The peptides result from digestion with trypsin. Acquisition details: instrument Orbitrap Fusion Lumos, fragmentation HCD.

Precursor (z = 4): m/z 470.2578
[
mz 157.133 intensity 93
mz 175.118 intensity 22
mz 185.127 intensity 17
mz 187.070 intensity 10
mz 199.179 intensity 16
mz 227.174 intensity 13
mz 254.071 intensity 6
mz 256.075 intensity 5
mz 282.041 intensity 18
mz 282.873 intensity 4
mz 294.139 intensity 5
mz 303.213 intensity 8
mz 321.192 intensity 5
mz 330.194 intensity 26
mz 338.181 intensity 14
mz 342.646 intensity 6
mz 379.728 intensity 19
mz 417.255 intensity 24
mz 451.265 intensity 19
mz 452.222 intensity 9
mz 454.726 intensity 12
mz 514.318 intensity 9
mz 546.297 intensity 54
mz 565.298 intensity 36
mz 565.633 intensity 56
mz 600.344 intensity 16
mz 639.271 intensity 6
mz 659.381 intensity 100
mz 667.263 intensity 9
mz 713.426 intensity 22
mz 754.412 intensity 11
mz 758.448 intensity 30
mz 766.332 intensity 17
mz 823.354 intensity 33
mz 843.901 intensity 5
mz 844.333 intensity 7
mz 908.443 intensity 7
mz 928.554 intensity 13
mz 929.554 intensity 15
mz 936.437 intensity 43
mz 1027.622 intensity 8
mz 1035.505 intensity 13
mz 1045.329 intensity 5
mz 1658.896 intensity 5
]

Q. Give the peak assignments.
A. a2 (157.133), y1 (175.118), b2 (185.127), GE internal (187.070), y2 (303.213), y5-H2O^2+ (321.192), y5^2+ (330.194), y6^2+ (379.728), y3 (417.255), y9^2+ (514.318), y4 (546.297), y15^3+ (565.298), y15^3+ M+1 (565.633), y5 (659.381), y13^2+ (754.412), y6 (758.448), y8 (928.554), y8 M+1 (929.554), y9 (1027.622)

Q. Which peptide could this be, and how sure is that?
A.
1. AIGEDDHLVGLVLENKR, confident, 99%

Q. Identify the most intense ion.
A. Ion y5 is the peak at m/z 659.381: the last 5 residues (LENKR), charge 1+.

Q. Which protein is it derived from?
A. Response regulator receiver modulated FAD-dependent pyridine nucleotide-disulfide oxidoreductase (MSMEI_1480, I7FGH9), residues 447 to 463 (shared; other genes: 1).

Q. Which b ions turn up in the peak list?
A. b2.